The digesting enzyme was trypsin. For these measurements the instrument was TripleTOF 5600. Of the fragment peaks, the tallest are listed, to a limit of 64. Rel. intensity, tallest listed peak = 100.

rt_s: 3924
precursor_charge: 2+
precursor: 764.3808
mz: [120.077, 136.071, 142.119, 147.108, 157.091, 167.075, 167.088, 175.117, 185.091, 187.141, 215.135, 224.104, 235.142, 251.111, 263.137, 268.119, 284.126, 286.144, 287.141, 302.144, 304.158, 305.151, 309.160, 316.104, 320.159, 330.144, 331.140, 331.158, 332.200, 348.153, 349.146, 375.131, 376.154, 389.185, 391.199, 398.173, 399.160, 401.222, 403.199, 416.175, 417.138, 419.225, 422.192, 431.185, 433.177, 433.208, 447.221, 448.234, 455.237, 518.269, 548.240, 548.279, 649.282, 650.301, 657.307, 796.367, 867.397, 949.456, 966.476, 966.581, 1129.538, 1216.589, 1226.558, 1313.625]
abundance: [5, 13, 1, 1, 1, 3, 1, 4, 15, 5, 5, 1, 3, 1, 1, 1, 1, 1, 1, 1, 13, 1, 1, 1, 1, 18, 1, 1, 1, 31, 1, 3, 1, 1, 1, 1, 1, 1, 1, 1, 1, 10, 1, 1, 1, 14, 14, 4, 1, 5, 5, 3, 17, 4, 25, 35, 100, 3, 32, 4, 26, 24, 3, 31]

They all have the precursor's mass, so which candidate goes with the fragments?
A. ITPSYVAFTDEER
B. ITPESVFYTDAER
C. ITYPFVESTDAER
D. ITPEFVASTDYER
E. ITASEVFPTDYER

Choice A (ITPSYVAFTDEER). Matches (b and y ions) = 10 for A, 5 for B, 5 for C, 5 for D and 5 for E.

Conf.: almost certain, 99%
Peak assignments: {"y7": 867.40, "y6": 796.37, "y8": 966.48, "y11": 1313.63, "y9": 1129.54, "y11^2+": 657.31, "y5": 649.28, "y3": 433.21, "y2": 304.16, "a2": 187.14, "b2": 215.14, "y4": 548.24, "y1": 175.12, "internal TPS": 286.14, "y2-17": 287.14, "y3-17": 416.18}